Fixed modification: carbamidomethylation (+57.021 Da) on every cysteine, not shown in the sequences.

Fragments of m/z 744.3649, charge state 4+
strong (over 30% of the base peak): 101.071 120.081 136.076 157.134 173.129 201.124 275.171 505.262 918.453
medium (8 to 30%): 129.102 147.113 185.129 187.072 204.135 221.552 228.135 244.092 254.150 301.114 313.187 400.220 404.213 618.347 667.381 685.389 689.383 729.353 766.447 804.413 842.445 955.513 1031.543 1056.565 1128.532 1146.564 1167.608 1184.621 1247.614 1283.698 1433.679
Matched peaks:
147.113  y1
204.135  y2
275.171  y3
404.213  y4
505.262  y5
618.347  y6
689.383  y7
804.413  y8
918.453  y9
1031.543  y10
1146.564  y11
1247.614  y12
1433.679  y14
185.129  b2
313.187  b3
400.220  b4
685.389  b7
129.102  y1-18
667.381  b7-18
766.447  b8-18
157.134  a2
173.129  internal SL-28
187.072  internal GE
201.124  internal SL
228.135  internal LN
301.114  internal NDA
101.071  imm Q
120.081  imm F
136.076  imm Y
Ranked matches:
* ALQSLATVFSSSGYQGETDLNDAITEAGK picked at isotope +1, 90%
Formula: C127H201N33O49; Monoisotopic mass: 2972.4251 Da; Intensity explained: 84%; From protein: Sorting nexin-9 (SNX9, Q9Y5X1); Protein's organism: Homo sapiens; Neutral mass: 2973.430 Da (M+1 peak); Stretches of unproven order: A1-L2, L5-T7, V8-Q15, G16-E17

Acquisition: The analysed material came from Homo sapiens. Conditions of this sample: material: liver tissue; method: LC-MS/MS, Q Exactive HF. Proteolysis was carried out with trypsin. Fragmentation type: HCD.